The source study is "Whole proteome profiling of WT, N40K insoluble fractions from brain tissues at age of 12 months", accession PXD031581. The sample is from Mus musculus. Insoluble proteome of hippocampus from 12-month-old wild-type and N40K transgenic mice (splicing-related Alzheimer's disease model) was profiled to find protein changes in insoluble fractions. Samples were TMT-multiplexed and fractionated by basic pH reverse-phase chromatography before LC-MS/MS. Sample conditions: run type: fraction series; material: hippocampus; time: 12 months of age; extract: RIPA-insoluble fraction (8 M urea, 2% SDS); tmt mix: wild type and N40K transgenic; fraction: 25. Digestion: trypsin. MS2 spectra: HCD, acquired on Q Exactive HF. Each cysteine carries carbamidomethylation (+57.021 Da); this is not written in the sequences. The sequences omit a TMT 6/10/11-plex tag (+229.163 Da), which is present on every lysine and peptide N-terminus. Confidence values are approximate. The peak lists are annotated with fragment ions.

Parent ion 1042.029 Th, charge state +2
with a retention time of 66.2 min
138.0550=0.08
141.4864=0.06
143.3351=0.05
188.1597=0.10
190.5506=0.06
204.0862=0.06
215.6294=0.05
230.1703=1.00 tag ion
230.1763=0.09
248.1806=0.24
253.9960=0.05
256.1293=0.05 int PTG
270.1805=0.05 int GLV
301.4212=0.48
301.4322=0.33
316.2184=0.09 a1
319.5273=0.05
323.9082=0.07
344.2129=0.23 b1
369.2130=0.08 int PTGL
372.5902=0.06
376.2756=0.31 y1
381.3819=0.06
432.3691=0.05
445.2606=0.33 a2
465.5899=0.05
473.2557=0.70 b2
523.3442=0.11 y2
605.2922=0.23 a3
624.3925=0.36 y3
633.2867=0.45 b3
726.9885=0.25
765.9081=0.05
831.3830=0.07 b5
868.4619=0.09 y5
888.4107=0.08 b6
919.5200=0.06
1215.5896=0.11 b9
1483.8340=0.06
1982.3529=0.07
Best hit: NECPTGLVDEDTFK
Probability correct: 99%
Mods: only the fixed ones | Molecular formula: C84[13C]8H145N19[15N]2O31S | Theoretical neutral mass: 2082.0345 Da | Matched intensity: 64% | Protein: Calsenilin (Kcnip3, Q9QXT8) | Location: 102-115 | Protein's organism: Mus musculus | Stretches of unproven order: P4-T5, L7-D9, E10-D11